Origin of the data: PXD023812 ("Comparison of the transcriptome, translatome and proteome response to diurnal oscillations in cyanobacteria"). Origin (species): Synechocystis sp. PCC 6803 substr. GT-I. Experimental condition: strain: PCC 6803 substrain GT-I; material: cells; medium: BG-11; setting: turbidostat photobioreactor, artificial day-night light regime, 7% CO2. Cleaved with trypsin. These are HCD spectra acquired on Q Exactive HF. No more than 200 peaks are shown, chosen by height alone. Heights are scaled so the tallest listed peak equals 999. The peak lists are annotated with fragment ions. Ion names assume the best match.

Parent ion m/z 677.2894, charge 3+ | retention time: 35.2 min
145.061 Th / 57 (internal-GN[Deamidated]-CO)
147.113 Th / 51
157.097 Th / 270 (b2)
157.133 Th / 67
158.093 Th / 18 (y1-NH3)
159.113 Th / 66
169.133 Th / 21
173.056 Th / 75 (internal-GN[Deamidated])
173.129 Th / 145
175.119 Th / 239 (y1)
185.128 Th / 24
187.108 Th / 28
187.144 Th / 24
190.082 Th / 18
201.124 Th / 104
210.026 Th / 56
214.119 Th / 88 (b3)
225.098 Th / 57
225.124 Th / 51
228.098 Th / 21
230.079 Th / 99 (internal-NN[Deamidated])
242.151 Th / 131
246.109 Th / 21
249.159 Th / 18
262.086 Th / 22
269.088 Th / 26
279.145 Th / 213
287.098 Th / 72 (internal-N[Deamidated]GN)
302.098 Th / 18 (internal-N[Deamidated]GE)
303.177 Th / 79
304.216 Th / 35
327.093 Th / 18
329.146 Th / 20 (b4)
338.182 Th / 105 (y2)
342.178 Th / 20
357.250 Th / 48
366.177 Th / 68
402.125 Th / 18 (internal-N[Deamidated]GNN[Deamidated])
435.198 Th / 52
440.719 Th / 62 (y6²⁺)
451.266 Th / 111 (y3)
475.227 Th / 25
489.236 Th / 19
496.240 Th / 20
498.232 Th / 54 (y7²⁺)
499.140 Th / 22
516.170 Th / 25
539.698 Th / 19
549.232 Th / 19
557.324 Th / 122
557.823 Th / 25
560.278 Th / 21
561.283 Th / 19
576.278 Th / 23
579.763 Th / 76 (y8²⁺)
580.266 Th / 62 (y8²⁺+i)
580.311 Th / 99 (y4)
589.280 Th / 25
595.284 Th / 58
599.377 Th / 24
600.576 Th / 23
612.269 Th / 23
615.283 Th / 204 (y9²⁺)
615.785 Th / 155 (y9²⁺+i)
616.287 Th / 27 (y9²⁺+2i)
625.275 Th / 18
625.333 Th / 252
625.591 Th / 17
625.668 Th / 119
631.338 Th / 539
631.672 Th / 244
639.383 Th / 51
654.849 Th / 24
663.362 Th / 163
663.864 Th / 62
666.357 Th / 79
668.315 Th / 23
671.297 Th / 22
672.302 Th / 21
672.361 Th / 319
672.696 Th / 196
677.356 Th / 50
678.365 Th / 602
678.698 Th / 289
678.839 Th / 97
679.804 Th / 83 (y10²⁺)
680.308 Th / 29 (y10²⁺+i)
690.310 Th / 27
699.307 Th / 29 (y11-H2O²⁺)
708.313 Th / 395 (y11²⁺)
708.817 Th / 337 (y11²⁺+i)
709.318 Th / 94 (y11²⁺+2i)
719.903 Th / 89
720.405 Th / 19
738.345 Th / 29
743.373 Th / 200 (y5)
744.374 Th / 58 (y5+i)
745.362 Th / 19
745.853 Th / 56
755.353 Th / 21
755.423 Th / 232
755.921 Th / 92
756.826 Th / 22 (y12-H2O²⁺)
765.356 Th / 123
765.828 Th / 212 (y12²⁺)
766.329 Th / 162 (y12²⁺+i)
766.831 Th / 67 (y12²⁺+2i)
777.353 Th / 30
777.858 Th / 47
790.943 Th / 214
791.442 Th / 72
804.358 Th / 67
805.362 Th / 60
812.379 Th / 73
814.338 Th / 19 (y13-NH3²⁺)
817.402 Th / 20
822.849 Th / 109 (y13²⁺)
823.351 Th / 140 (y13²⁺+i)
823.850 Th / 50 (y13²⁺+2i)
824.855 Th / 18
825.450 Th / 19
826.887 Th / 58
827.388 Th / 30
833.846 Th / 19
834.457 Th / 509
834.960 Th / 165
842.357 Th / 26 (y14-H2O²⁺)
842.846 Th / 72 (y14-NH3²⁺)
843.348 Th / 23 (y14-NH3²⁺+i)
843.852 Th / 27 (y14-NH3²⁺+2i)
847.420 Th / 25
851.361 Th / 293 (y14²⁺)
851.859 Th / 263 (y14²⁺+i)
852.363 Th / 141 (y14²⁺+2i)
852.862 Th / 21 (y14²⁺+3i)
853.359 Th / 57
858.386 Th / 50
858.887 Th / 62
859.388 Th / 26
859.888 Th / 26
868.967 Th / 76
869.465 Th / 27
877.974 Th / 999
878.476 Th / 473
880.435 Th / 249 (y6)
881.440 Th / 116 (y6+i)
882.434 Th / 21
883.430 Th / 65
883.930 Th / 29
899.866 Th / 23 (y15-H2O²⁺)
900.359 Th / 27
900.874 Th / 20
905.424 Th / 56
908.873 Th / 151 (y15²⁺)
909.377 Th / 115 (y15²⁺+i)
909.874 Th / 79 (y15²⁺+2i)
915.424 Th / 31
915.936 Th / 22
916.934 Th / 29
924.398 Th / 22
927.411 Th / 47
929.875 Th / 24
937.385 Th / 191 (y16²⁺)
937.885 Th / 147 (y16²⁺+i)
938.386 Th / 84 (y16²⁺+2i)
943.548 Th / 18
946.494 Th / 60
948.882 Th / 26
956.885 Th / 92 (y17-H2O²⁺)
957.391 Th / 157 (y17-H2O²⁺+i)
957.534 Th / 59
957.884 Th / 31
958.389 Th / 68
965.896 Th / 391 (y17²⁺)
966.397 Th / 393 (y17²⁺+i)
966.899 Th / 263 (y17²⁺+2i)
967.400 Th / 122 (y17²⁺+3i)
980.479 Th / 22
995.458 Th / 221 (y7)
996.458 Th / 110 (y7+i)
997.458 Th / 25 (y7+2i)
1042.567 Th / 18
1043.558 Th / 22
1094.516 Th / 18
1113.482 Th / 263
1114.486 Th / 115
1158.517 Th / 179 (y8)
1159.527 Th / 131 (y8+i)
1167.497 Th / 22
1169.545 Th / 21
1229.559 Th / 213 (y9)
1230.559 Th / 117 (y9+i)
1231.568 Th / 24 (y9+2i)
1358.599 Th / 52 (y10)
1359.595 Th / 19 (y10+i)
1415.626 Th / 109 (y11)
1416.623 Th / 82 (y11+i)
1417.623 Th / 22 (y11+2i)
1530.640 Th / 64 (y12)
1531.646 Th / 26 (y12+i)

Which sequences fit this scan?
VGGN[Deamidated]GNN[Deamidated]GEAYDHYELYR (near certain, 99%)

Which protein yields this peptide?
Ferredoxin-dependent glutamate synthase 2 (gltS, P55038), residues 850 to 867.

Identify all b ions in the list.
b2, b3 and b4.

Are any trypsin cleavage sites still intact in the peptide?
None present.

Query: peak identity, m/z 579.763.
The m/z 579.763 peak is y8²⁺, meaning the last 8 residues (YDHYELYR), charge 2+.